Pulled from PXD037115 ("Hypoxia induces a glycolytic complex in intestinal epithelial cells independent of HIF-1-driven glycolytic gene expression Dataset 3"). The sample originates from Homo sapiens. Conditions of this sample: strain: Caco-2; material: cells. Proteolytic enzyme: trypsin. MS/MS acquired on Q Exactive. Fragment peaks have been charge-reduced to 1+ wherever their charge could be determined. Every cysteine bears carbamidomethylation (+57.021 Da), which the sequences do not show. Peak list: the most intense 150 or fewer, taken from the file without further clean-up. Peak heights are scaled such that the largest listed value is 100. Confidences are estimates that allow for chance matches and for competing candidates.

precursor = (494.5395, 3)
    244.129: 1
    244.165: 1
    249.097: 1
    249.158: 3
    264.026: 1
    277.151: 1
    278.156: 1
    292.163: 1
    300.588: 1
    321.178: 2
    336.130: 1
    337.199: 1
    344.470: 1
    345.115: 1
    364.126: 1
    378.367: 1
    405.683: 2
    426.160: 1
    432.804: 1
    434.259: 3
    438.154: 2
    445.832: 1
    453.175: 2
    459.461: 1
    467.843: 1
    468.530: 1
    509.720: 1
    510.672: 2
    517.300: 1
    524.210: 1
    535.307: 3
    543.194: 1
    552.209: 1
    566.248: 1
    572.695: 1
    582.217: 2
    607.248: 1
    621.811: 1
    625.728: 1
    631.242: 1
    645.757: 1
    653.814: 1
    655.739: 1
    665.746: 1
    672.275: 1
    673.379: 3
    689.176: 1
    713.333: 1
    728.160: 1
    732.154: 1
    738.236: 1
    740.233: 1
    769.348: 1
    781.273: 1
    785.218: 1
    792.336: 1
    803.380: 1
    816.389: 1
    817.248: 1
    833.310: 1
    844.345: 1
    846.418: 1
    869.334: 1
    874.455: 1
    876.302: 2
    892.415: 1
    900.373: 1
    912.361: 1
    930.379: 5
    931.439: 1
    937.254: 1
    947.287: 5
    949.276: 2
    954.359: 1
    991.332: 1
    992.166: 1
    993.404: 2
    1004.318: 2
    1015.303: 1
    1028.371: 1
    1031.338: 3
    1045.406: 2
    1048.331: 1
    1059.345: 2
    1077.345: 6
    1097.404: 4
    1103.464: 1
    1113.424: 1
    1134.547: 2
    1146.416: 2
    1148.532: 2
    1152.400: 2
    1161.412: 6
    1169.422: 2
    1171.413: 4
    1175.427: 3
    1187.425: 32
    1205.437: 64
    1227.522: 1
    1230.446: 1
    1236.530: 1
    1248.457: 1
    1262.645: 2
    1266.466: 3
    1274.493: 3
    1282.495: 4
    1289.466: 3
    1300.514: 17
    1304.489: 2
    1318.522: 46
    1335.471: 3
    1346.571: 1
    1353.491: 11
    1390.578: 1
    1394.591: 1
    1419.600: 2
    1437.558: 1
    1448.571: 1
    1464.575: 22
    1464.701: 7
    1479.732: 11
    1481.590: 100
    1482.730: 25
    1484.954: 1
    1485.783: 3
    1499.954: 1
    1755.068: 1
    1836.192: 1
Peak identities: a2 249.158 | b2 277.151 | y3 321.178 | y6-NH3^2 336.130 | y4 434.259 | y5-H2O 517.300 | a4 524.210 | y5 535.307 | b4 552.209 | y8-H2O 912.361 | y8 930.379 | b7 947.287 | y9-NH3 1028.371 | y9 1045.406 | b8 1048.331 | b9 1161.412 | y10-H2O 1187.425 | y10 1205.437 | b10-H2O 1230.446 | b10 1248.457 | y11-H2O 1300.514 | y11 1318.522 | b11 1335.471 | parent 1481.590
Candidate peptides:
#1 YICDNQDTISSK, carrying a potassium ion in place of a proton (+37.956 Da) at an undetermined site 90%
Protein's organism: Bos taurus